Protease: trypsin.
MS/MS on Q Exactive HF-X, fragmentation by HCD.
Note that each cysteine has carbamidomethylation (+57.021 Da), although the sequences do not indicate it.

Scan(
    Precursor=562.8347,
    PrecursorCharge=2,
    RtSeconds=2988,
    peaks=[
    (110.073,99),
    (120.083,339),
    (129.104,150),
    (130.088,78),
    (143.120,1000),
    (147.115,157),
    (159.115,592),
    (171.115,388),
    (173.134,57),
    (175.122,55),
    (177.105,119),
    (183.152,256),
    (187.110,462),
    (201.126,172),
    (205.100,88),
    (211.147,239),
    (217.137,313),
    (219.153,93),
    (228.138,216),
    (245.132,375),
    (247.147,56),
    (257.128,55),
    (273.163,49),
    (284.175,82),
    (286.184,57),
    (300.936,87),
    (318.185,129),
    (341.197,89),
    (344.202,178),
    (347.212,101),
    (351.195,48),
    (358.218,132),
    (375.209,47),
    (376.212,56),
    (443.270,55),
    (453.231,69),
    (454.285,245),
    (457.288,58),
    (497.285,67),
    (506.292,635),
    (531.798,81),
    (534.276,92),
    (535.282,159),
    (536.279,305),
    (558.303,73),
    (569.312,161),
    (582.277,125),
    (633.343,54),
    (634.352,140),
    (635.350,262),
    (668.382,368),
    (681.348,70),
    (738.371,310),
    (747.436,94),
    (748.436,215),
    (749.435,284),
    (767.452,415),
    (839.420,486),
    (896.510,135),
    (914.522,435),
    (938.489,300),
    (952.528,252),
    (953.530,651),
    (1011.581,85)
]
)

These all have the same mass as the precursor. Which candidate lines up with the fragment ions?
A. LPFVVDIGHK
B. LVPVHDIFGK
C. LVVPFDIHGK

Answer: A
Matched b and y ions: 13 for A, 3 for B and 6 for C.

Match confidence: 0.99
Annotation:
110.073  imm. H
120.083  imm. F
129.104  y1-H2O
130.088  y1-NH3
147.115  y1
183.152  a2
211.147  b2
284.175  y2
341.197  y3
344.202  int(PFV)
358.218  b3
443.270  int(PFVV)
454.285  y4
457.288  b4
497.285  y9-H2O++
506.292  y9++
558.303  int(PFVVD)
569.312  y5
668.382  y6
749.435  y7-H2O
767.452  y7
896.510  y8-H2O
914.522  y8
1011.581  y9
Probable second peptide in the scan: SVVTGVEMFR, 2+, precursor 562.80. Ions: y1 175.122, b2 187.110, y3 453.231, y4 582.277, y5 681.348, y6 738.371, y7 839.420, y8 938.489